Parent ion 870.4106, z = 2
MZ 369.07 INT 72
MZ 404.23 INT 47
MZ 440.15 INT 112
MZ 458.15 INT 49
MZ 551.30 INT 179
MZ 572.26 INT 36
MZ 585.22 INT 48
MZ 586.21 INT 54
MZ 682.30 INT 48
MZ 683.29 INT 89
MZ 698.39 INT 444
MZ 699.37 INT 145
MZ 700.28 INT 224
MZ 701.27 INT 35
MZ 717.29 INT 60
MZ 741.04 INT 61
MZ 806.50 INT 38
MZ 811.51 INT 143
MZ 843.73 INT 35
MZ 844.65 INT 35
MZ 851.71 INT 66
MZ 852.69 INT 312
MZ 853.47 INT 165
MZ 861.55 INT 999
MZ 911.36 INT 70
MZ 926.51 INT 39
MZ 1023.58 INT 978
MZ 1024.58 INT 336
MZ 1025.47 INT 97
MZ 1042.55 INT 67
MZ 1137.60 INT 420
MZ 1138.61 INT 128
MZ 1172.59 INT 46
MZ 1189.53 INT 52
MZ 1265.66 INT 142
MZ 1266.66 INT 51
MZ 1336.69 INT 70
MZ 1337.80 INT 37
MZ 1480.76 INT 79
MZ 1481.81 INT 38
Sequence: QMGSAQNPDIFFQTR
ID confidence: confident
Mods: none | Elemental formula: C75H114N22O24S | Theoretical neutral mass: 1738.8097 Da | Mass error: -1.8 ppm | Share of listed intensity explained: 78% | Backbone bonds with an ion: 9 of 14 | Precursor neutral mass: 1738.807 Da | Stretches of unproven order: G3-A5, F12-R15
Annotation: 458.15 (b5-NH3); 551.30 (y4); 585.22 (b6-H2O); 586.21 (b6-NH3); 698.39 (y5); 700.28 (b7-NH3); 701.27 (b7-NH3 isotope); 717.29 (b7); 741.04 (y13++); 806.50 (y14++); 811.51 (y6); 861.55 (parent-H2O++); 911.36 (b9-H2O); 926.51 (y7); 1023.58 (y8); 1024.58 (y8 isotope); 1042.55 (b10); 1137.60 (y9); 1138.61 (y9 isotope); 1172.59 (b11-NH3); 1189.53 (b11); 1265.66 (y10); 1266.66 (y10 isotope); 1480.76 (y13); 1481.81 (y13 isotope)

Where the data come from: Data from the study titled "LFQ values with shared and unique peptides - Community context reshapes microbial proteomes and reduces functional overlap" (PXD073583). Sample conditions: medium: YCFA medium. Digestion of the proteins employed trypsin. The data were collected using CID fragmentation. MS2 resolution: low (0.5 m/z tolerance).